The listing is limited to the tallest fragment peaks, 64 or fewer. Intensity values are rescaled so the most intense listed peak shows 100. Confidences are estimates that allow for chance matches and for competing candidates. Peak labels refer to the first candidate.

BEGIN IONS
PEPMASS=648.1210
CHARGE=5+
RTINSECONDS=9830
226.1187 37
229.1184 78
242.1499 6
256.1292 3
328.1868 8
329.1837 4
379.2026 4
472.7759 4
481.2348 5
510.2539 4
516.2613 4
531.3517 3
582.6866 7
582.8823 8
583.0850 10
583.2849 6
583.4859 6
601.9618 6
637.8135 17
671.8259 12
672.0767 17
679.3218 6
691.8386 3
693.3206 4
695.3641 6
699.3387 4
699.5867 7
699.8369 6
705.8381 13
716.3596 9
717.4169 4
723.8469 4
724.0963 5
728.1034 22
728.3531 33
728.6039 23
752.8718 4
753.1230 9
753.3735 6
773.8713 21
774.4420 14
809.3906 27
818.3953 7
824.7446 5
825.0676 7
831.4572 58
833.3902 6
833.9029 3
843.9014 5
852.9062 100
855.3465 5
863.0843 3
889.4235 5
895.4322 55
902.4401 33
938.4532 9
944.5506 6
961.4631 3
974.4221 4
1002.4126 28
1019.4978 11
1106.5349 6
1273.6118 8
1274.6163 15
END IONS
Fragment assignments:
b2 229.1184
y24³⁺ 895.4322
y12²⁺ 637.8135
y12 1274.6163
y9 1019.4978
y26⁵⁺ 2nd isotope 583.0850
b3 328.1868
y26⁵⁺ isotope 582.8823
y26⁵⁺ 582.6866
y26⁵⁺ 3rd isotope 583.2849
y10 1106.5349
y5 679.3218
y22³⁺ 824.7446
y4 516.2613
y9²⁺ 510.2539
y3 379.2026
y23³⁺ 863.0843
int PAS 256.1292
Top hit: VEVPQPDGSRFEEEILHPASPGSVYHMTK
Assignment confidence: 90%
Other possibilities: -
Modified residues: none
Molecular formula: C143H218N38O46S
Theoretical neutral mass: 3235.5608 Da
Error: +2.4 ppm
Intensity explained: 29%
Bonds covered: 11 of 28

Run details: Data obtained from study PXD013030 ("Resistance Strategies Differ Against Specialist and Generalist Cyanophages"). The sample: organism: Synechococcus; treatment: cyanophage infection. Enzyme used for proteolysis: trypsin. Spectra were acquired by HCD fragmentation; the instrument was Q Exactive.